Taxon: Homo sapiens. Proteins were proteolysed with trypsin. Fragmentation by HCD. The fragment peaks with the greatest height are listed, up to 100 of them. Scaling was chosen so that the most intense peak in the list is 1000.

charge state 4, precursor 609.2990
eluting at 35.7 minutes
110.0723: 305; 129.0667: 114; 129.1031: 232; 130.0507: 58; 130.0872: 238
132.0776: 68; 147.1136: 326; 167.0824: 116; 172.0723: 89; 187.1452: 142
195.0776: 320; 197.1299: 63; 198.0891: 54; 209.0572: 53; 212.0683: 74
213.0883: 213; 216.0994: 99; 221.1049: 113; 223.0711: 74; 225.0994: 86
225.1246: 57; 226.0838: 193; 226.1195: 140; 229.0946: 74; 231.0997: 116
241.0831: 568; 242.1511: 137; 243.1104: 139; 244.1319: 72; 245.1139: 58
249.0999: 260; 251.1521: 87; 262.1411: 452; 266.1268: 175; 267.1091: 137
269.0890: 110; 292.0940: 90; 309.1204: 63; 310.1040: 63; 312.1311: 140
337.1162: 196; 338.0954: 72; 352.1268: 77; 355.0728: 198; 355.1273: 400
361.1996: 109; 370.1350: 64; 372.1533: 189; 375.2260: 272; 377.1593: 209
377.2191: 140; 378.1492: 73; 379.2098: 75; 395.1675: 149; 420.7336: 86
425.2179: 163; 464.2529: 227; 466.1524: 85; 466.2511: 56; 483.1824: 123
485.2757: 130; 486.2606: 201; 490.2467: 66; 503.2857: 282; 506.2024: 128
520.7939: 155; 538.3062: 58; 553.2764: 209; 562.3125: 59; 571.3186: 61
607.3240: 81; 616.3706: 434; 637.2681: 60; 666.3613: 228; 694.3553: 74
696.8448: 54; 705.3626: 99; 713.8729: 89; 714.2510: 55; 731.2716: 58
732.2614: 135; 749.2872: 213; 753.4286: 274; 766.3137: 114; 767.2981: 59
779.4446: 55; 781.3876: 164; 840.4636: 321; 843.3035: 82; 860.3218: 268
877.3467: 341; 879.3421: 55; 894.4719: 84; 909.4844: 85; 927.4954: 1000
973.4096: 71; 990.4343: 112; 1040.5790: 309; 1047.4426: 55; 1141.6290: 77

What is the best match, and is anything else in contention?
EENQEHQLGNNTLSSHLQIDK
Posterior probability: 0.99

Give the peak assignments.
110.0723 (imm(H)); 129.1031 (y1-H2O); 130.0872 (y1-NH3); 147.1136 (y1); 172.0723 (internal-GN); 198.0891 (internal-NT-H2O); 216.0994 (internal-NT); 225.0994 (internal-SH); 229.0946 (internal-NN); 231.0997 (a2); 241.0831 (b2-H2O); 242.1511 (internal-QL); 243.1104 (internal-NQ); 244.1319 (y2-H2O); 245.1139 (y2-NH3); 249.0999 (internal-EH-H2O); 251.1521 (internal-HL); 262.1411 (y2); 266.1268 (internal-HQ); 267.1091 (internal-EH); 312.1311 (internal-SSH); 355.1273 (b3-H2O); 372.1533 (internal-ENQ); 375.2260 (y3); 377.1593 (internal-QEH-H2O); 377.2191 (y6²⁺); 379.2098 (internal-HQL); 395.1675 (internal-QEH); 420.7336 (y7²⁺); 425.2179 (internal-LSSH); 464.2529 (y8²⁺); 483.1824 (b4-H2O); 485.2757 (y4-H2O); 486.2606 (y4-NH3); 503.2857 (y4); 520.7939 (y9²⁺); 562.3125 (y10-H2O²⁺); 571.3186 (y10²⁺); 616.3706 (y5); 705.3626 (y13-NH3²⁺); 713.8729 (y13²⁺); 749.2872 (b6-H2O); 753.4286 (y6); 767.2981 (b6); 840.4636 (y7); 877.3467 (b7-H2O); 909.4844 (y8-H2O); 927.4954 (y8); 990.4343 (b8-H2O); 1040.5790 (y9); 1141.6290 (y10)

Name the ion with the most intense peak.
Peak at m/z 927.4954, assigned y8: the last 8 residues (SSHLQIDK), charge 1+.

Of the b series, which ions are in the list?
b6.

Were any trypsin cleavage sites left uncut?
It has none.

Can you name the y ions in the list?
y1, y2, y3, y4, y5, y6, y7, y8, y9, y10 and y13.